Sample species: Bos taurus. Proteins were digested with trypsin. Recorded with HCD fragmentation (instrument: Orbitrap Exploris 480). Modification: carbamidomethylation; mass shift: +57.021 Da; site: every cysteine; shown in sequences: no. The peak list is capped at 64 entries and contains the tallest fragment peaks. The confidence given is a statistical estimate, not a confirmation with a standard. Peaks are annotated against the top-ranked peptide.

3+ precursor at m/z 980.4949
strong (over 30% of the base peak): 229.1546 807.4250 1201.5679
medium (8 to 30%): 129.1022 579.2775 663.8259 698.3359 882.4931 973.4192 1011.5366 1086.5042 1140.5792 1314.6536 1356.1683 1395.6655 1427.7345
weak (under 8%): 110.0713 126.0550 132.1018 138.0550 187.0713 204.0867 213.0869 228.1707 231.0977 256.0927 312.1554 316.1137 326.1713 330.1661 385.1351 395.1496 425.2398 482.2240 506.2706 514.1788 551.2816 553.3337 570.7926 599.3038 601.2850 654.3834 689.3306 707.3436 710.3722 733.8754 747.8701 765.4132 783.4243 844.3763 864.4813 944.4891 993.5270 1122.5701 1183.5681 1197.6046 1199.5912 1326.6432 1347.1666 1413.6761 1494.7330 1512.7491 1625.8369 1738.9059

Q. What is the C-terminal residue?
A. That is leucine or isoleucine (L/I).

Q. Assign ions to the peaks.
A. 132.1018 -> y1+, 229.1546 -> y2+, 710.3722 -> y7+, 807.4250 -> y8+, 944.4891 -> y9+, 1201.5679 -> y11+, 601.2850 -> y11++, 1314.6536 -> y12+, 1427.7345 -> y13+, 231.0977 -> b2+, 330.1661 -> b3+, 654.3834 -> b6+, 783.4243 -> b7+, 882.4931 -> b8+, 1011.5366 -> b9+, 506.2706 -> b9++, 1140.5792 -> b10+, 570.7926 -> b10++, 1197.6046 -> b11+, 599.3038 -> b11++, 1326.6432 -> b12+, 663.8259 -> b12++, 1413.6761 -> b13+, 707.3436 -> b13++, 1512.7491 -> b14+, 1625.8369 -> b15+, 1738.9059 -> b16+, 1356.1683 -> b25++, 1086.5042 -> y10-H2O+, 1183.5681 -> y11-H2O+, 213.0869 -> b2-H2O+, 312.1554 -> b3-H2O+, 765.4132 -> b7-H2O+, 864.4813 -> b8-H2O+, 993.5270 -> b9-H2O+, 1122.5701 -> b10-H2O+, 1395.6655 -> b13-H2O+, 698.3359 -> b13-H2O++, 1494.7330 -> b14-H2O+, 747.8701 -> b14-H2O++, 1347.1666 -> b25-H2O++, 187.0713 -> int(EG), 228.1707 -> int(VK), 316.1137 -> int(EEG), 326.1713 -> int(PVE), 395.1496 -> int(PCH), 425.2398 -> int(PVEV), 482.2240 -> int(PPSAE), 579.2775 -> int(PPPSAE), 110.0713 -> imm H

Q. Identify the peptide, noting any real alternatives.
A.
#1 ETVKPVEVEEGESVILPCHPPPSAEPL, 99%

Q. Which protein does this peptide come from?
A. Neural cell adhesion molecule L1 (L1CAM, A0A3Q1MLS9), residues 279 to 305.

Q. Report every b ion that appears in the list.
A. b2, b3, b6, b7, b8, b9, b10, b11, b12, b13, b14, b15, b16 and b25.

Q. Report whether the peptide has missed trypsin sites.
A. Zero.

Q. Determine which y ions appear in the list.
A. y1, y2, y7, y8, y9, y11, y12 and y13.